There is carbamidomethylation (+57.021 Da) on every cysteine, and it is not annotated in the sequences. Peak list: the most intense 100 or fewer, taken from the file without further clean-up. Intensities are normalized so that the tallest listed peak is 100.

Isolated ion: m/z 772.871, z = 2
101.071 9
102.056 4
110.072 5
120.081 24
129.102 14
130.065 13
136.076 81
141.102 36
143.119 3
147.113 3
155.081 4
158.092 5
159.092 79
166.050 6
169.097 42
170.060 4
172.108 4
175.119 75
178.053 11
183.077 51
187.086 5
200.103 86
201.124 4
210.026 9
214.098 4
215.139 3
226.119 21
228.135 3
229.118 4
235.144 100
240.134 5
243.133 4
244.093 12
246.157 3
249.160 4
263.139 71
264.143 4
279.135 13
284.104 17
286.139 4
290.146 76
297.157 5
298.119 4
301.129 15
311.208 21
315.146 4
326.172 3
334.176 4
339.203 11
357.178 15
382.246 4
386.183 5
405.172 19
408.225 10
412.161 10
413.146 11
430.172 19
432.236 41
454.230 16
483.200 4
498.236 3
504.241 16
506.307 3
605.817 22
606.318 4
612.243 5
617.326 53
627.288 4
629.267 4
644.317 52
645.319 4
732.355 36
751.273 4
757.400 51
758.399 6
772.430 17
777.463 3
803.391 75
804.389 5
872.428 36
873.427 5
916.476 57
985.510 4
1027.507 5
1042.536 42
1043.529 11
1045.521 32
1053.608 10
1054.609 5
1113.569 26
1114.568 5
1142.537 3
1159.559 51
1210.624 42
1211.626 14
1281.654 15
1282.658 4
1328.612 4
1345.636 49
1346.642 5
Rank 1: AQWNELADLVDDR (confidence 0.99)
Modified residues: none | Matched intensity: 47% | Bond coverage: 11 of 12 | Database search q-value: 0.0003 | Residues the ladder does not order: A1-Q2
Annotation:
b2+ 200.103
immonium W 159.092
y2+ 290.146
y1+ 175.119
y7+ 803.391
y8+ 916.476
y5+ 617.326
b2-NH3+ 183.077
y10+ 1159.559
y11+ 1345.636
y6+ 732.355
y9+ 1045.521
int WNE 430.172
y3+ 405.172
y4+ 504.241
int NEL 357.178
int WN 301.129
int NE 244.093
int WNE-H2O 412.161
immonium Q 101.071
b5-NH3+ 612.243
y11+ isotope 1346.642
y9-H2O+ 1027.507
b3+ 386.183
y1-NH3+ 158.092
y7+ isotope 804.389
b4-NH3+ 483.200
int EL 243.133
b5+ 629.267
a2+ 172.108
y11-NH3+ 1328.612
int DL-CO 201.124
int DL 229.118
immonium E 102.056
int QW 315.146
int EL-CO 215.139
y10-NH3+ 1142.537

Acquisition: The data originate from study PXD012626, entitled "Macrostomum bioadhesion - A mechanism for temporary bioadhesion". Sample source (organism): Macrostomum lignano. Conditions of this sample: strain: DV1; material: tail tissue; extract: deglycosylated. Cleaved with trypsin. Note that the data were acquired on Q Exactive with HCD fragmentation.